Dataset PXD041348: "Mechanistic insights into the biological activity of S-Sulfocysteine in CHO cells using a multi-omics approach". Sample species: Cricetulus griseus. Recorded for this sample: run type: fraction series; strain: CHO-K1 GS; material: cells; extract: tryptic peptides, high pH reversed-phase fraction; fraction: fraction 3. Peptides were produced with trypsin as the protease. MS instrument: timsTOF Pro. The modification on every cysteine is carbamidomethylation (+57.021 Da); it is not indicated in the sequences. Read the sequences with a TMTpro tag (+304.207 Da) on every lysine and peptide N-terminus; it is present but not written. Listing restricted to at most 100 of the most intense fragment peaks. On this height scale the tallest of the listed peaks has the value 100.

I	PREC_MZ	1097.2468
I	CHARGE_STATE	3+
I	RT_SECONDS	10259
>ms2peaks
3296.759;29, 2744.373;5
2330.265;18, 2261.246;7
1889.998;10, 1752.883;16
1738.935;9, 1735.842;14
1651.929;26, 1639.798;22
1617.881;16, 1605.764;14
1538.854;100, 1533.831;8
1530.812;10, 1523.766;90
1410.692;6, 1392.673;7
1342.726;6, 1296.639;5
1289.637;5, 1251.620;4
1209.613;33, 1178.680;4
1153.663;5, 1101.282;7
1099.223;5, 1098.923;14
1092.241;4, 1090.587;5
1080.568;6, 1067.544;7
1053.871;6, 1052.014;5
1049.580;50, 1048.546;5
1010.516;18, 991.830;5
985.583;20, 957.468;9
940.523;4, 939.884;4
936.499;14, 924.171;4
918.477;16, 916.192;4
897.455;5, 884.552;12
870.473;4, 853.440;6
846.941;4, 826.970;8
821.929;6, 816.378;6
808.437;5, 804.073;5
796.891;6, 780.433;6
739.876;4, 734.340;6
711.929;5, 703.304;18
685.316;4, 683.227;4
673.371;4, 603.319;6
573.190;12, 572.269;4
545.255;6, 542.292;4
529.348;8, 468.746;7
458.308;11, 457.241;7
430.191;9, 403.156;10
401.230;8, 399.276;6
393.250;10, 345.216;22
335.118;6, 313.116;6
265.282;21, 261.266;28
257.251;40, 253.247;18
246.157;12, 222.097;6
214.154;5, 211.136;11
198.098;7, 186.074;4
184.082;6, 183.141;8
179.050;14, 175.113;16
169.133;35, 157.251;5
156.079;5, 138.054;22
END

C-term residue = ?
The residue is arginine (R).

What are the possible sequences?
DLSSTQLCSNLDLPVEDLTNQIALVAR [99%]

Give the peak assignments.
y2 246.157 | internal SNLD 430.191 | internal LTNQ 457.241 | y4 458.308 | y5 529.348 | b5 808.437 | b6-H2O 918.477 | b6 936.499 | y17(2+) 940.523 | y9 985.583 | b7 1049.580 | b8 1209.613 | b9 1296.639 | y12 1342.726 | b10-H2O 1392.673 | b10 1410.692 | b11 1523.766 | y14 1538.854 | y15 1651.929 | b22-NH3 2744.373

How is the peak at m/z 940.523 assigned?
m/z 940.523 corresponds to y17(2+), i.e. the last 17 residues (LDLPVEDLTNQIALVAR), charge 2+.

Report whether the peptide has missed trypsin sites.
Count: 0.